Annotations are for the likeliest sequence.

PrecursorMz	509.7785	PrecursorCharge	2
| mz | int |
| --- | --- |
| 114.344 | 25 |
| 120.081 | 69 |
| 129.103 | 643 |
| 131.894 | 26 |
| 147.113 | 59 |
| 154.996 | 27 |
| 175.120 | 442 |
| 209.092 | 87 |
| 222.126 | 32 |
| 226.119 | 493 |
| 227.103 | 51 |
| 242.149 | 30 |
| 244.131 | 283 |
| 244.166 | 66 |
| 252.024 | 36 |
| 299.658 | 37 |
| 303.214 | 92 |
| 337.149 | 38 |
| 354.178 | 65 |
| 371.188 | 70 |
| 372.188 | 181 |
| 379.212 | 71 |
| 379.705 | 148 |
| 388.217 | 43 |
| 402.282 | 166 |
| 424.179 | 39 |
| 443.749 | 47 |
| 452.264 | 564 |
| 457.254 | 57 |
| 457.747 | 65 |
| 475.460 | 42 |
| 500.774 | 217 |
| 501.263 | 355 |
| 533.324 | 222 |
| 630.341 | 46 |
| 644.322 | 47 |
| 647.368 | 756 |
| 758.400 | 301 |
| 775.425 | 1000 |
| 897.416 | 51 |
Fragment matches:
ion	m/z
y1+	175.120
b2-H2O+	226.119
b2-NH3+	227.103
b2+	244.131
y2+	303.214
b3-H2O+	354.178
b3+	372.188
y6-NH3++	379.705
y6++	388.217
y3+	402.282
y7-NH3++	443.749
y7++	452.264
precursor-H2O++	500.774
precursor-NH3++	501.263
y4+	533.324
y5-NH3+	630.341
y5+	647.368
y6-NH3+	758.400
y6+	775.425
Interpretation: DKQNMVKR, confident, 99%
Modifications: none | Elemental formula: C41H75N15O13S | Monoisotopic mass: 1017.5389 Da | Explained intensity: 77% | Protein: Sorting nexin-9 (SNX9, Q9Y5X1) | Protein positions: 533-540 | Organism: Homo sapiens | Stretches of unproven order: none

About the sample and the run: The analysed material came from Homo sapiens. Peptide fragmentation: HCD.